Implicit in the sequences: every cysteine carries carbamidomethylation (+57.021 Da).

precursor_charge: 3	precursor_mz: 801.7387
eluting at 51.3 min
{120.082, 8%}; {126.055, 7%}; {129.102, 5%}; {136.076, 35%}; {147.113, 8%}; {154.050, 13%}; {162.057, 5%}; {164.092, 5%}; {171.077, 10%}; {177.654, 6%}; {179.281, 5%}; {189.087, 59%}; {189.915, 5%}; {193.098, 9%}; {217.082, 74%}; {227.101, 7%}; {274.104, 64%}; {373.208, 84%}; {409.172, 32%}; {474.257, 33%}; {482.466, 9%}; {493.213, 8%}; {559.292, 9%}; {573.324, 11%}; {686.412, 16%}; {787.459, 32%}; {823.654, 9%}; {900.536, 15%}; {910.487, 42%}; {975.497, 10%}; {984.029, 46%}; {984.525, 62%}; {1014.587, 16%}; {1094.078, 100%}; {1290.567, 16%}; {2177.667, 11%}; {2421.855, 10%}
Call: SEGYFGMYRGAAVNLTLVTPEK [99%]
Formula: C108H167N27O33S
Calculated mass: 2402.1940 Da
Backbone bonds with an ion: 13 of 21
Protein: Mitochondrial glutamate carrier 1 (SLC25A22, Q9H936)
Location: 59-80
Order not fixed by the main ion series: S1-E2, G6-A12, P20-E21
Peak labels:
{120.082, 8%} = imm F; {126.055, 7%} = ?; {129.102, 5%} = y1-H2O; {136.076, 35%} = imm Y; {147.113, 8%} = y1; {154.050, 13%} = ?; {162.057, 5%} = ?; {164.092, 5%} = ?; {171.077, 10%} = ?; {177.654, 6%} = ?; {179.281, 5%} = ?; {189.087, 59%} = a2; {189.915, 5%} = ?; {193.098, 9%} = ?; {217.082, 74%} = b2; {227.101, 7%} = int PE; {274.104, 64%} = b3; {373.208, 84%} = y3; {409.172, 32%} = ?; {474.257, 33%} = y4; {482.466, 9%} = ?; {493.213, 8%} = ?; {559.292, 9%} = ?; {573.324, 11%} = y5; {686.412, 16%} = y6; {787.459, 32%} = y7; {823.654, 9%} = ?; {900.536, 15%} = y8; {910.487, 42%} = y17++; {975.497, 10%} = ?; {984.029, 46%} = y18++; {984.525, 62%} = y18++ isotope; {1014.587, 16%} = y9; {1094.078, 100%} = y20++; {1290.567, 16%} = b12; {2177.667, 11%} = ?; {2421.855, 10%} = ?

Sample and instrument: Biological source: Homo sapiens. Protease used: trypsin. Method used for fragmentation: HCD.